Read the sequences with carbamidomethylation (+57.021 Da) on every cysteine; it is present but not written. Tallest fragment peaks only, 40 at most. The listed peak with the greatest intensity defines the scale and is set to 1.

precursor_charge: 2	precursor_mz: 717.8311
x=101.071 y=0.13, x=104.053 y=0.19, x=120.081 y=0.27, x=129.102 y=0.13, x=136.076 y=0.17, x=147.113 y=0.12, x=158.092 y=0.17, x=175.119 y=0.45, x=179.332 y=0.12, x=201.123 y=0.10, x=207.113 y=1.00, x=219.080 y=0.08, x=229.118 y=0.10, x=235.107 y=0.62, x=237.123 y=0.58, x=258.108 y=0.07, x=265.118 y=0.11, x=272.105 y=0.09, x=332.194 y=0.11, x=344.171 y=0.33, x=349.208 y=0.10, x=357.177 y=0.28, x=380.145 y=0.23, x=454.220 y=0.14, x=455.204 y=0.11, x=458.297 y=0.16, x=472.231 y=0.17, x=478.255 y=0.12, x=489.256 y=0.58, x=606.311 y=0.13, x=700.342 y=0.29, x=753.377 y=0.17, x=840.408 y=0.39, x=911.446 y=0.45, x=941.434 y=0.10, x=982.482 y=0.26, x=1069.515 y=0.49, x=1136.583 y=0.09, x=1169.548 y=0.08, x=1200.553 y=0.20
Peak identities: 101.071 (immonium Q) | 104.053 (immonium M) | 120.081 (immonium F) | 129.102 (y1-H2O) | 147.113 (y1) | 207.113 (a2) | 219.080 (int. MS) | 235.107 (b2) | 258.108 (int. QE) | 349.208 (y3) | 478.255 (y4) | 606.311 (y5) | 753.377 (y6) | 840.408 (y7) | 911.446 (y8) | 982.482 (y9) | 1069.515 (y10) | 1200.553 (y11)
Likeliest peptide: SFMSAASFQETTK
Confidence: 0.99
Elemental formula: C62H95N15O22S | Bond coverage: 10 of 12 | Protein: DNA-directed RNA polymerase subunit beta' (rpoC, D8E067) | Position in protein: 1364-1376 | Taxon: Segatella baroniae | Neutral mass: 1433.648 Da

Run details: Species sampled: Segatella baroniae B14. The sample: strain: B14; material: cells; medium: M2-B. Proteolysis was carried out with trypsin. MS/MS on Q Exactive HF, fragmentation by HCD.